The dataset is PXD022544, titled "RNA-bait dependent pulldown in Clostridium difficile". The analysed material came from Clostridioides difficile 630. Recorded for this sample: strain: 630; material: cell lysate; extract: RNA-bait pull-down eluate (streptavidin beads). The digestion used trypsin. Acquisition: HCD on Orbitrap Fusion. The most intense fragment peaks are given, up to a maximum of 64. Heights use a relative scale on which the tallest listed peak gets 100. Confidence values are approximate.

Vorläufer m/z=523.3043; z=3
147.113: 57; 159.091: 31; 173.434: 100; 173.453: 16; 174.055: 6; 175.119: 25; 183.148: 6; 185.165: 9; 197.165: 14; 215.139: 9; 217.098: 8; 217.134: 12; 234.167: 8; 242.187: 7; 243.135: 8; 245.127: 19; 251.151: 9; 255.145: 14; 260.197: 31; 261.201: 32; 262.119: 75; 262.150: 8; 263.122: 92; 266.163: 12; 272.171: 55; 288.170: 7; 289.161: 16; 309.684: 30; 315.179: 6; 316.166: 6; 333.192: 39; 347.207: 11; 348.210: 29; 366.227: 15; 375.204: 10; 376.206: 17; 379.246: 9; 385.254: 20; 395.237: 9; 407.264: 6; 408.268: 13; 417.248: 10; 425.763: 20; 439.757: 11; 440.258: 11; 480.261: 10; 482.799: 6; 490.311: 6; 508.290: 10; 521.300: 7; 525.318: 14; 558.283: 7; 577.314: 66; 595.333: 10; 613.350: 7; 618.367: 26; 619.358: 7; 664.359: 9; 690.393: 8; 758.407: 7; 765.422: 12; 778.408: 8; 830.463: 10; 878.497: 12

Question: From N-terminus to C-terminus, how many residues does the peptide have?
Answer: Peptide length = 12 residues.

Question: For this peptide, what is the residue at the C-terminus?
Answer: K, that is, lysine.

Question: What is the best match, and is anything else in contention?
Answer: KIHKEEIIPFWK
Confidence in the match: very strong, 99%
Lower-ranked matches: nothing close

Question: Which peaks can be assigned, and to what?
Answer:
y1 147.113
immonium W 159.091
b2 242.187
y4^2 289.161
b5-H2O^2 309.684
y2-H2O 315.179
y2-NH3 316.166
y2 333.192
b3 379.246
b7^2 439.757
b7^2 M+1 440.258
y3 480.261
b4-NH3 490.311
internal IHKE 508.290
y4 577.314
y9^2 595.333
b10^2 618.367
b5-NH3 619.358
y5 690.393
b6 765.422
b7 878.497

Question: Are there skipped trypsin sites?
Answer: Missed cleavages: 2; C-terminal to K1 and K4.

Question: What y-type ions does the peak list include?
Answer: y1, y2, y3, y4, y5 and y9.